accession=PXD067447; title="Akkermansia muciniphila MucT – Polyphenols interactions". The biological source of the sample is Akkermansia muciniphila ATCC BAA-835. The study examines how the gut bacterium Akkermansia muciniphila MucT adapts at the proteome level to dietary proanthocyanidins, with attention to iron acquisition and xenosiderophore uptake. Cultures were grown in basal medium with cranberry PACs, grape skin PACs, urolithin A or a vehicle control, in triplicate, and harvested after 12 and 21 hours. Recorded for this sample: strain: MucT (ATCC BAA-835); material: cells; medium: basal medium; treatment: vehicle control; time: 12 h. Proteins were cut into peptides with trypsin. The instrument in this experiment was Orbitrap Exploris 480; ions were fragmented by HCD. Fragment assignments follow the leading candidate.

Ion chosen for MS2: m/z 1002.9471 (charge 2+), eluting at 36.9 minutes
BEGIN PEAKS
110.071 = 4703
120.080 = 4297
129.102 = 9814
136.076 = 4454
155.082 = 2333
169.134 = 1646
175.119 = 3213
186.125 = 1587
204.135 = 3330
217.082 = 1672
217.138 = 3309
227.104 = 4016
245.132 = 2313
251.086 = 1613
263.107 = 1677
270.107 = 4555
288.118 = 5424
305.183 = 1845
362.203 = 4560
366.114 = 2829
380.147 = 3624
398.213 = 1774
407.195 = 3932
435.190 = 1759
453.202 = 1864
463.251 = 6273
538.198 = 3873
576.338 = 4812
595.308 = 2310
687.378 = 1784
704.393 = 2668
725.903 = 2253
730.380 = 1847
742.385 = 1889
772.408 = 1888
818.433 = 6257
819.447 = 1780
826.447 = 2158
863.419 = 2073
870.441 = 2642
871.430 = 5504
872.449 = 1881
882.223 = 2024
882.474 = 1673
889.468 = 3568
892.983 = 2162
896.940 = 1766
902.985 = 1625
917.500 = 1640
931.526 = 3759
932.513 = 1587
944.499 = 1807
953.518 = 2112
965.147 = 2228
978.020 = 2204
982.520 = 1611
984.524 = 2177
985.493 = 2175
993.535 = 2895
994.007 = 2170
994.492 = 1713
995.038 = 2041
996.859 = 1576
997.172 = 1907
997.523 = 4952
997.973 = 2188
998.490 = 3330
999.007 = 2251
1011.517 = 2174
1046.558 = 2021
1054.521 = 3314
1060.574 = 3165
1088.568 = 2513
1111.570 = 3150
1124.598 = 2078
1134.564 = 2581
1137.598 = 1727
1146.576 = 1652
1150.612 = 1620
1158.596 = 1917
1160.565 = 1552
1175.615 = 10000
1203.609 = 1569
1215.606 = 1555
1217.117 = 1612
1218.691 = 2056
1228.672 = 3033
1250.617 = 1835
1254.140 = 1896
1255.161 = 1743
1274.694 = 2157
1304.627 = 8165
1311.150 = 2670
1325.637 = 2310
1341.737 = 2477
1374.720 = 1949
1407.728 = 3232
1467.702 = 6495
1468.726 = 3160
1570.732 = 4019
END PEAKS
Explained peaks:
  204.135 y2+
  305.183 y3+
  362.203 y4+
  463.251 y5+
  576.338 y6+
  704.393 y7+
  818.433 y8+
  931.526 y9+
  1060.574 y10+
  1304.627 y12+
  1467.702 y13+
  1570.732 y14+
  288.118 b3+
  435.190 b4+
  538.198 b5+
  129.102 y1-H2O+
  186.125 y2-H2O+
  687.378 y7-NH3+
  155.082 b2-H2O+
  270.107 b3-H2O+
  407.195 a4+
  366.114 int(DFC)
  120.080 F immonium
  136.076 Y immonium
Likeliest peptide: ATDFCYEDELNQLTGTGK
Match confidence: secure
Calculated mass: 2003.8782 Da; Error: +0.7 ppm; Bond coverage: 13 of 17; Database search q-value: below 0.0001; Protein match: assimilatory sulfite reductase (NADPH) (Amuc_0631, B2UPJ1); Taxon: Akkermansia muciniphila; Observed mass: 2003.880 Da; Order taken from the database: A1-D3, E7-D8, G17-K18